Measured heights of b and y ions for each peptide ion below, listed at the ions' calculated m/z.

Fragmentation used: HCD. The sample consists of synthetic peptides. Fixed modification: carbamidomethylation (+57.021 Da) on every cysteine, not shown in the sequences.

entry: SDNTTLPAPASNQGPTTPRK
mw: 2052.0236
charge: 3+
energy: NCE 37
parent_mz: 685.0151
147.113/23 y1
203.066/147 b2
303.214/13 y2
317.109/78 b3
350.211/18 y6++
378.722/15 y7++
400.267/284 y3
418.157/83 b4
442.751/9 y8++
499.773/13 y9++
501.314/96 y4
519.205/26 b5
543.289/96 y10++
578.807/45 y11++
602.362/49 y5
627.333/999 y12++
632.289/19 b6
662.852/130 y13++
699.415/299 y6
711.378/264 y14++
756.436/555 y7
767.920/46 y15++
884.495/168 y8
998.538/146 y9
1085.570/262 y10
1156.607/140 y11
1253.660/378 y12
1324.697/88 y13
1421.750/102 y14

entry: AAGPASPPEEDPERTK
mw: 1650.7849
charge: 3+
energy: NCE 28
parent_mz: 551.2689
143.081/130 b2
147.113/3 y1
200.103/54 b3
248.160/4 y2
297.156/15 b4
315.682/155 y5++
368.193/13 b5
373.196/22 y6++
404.262/12 y3
437.717/23 y7++
455.225/12 b6
533.304/5 y4
550.765/92 y9++
552.278/3 b7
599.291/999 y10++
630.357/170 y5
642.807/430 y11++
678.326/301 y12++
726.852/186 y13++
745.384/27 y6
755.363/326 y14++
778.373/3 b9
790.881/40 y15++
874.427/23 y7
1003.469/12 y8
1100.522/76 y9
1197.575/64 y10
1284.607/10 y11
1355.644/4 y12

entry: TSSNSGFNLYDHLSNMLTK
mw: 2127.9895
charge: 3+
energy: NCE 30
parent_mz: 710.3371
147.113/344 y1
189.087/515 b2
248.160/465 y2
361.245/130 y3
472.255/171 y8++
529.769/58 y9++
606.328/59 y5
611.300/198 y10++
667.842/184 y11++
693.360/413 y6
724.864/494 y12++
798.398/346 y13++
806.444/305 y7
826.909/879 y14++
870.425/881 y15++
927.446/388 y16++
943.503/273 y8
970.962/999 y17++
1014.478/134 y18++
1058.530/352 y9
1221.593/467 y10
1334.677/119 y11
1448.720/51 y12